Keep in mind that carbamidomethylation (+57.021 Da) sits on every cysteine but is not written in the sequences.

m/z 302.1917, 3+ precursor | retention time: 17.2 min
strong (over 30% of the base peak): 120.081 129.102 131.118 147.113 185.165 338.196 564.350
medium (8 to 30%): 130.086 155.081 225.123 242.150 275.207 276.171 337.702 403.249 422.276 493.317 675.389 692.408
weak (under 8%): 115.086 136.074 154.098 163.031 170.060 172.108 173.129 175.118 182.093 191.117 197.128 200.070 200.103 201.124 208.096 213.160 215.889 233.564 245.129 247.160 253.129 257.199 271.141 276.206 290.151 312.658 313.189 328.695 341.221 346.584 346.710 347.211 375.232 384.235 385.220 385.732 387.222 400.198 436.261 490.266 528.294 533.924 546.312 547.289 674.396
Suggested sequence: VLQAAFKK
P(correct): 99%
Modified residues: none
Elemental formula: C43H73N11O10
Calculated monoisotopic mass: 903.5542 Da
Mass error: -1.0 ppm
Matched intensity: 71%
Bonds covered: 7 of 7
Measured neutral mass: 903.553 Da
Matched peaks: 120.08 [Imm-F], 129.10 [y1-H2O], 130.09 [y1-NH3], 147.11 [y1], 172.11 [internal QA-CO], 185.17 [a2], 200.10 [internal QA], 213.16 [b2], 242.15 [internal LQ], 247.16 [y4^2], 257.20 [y2-H2O], 271.14 [internal QAA], 275.21 [y2], 276.17 [internal FK], 290.15 [internal AAF], 313.19 [internal LQA], 338.20 [y6-NH3^2], 341.22 [b3], 346.71 [y6^2], 403.25 [y7^2], 422.28 [y3], 493.32 [y4], 564.35 [y5], 675.39 [y6-NH3], 692.41 [y6]

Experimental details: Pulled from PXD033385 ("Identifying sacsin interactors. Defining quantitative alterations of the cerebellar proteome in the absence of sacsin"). The study covers Homo sapiens and Mus musculus. Recorded for this sample: strain: C57BL/6; material: cerebellum; genotype: Sacs knockout; extract: whole tissue lysate (8 M urea); method: Orbitrap Exploris 480. The peptides result from digestion with trypsin. Fragmentation mode: HCD.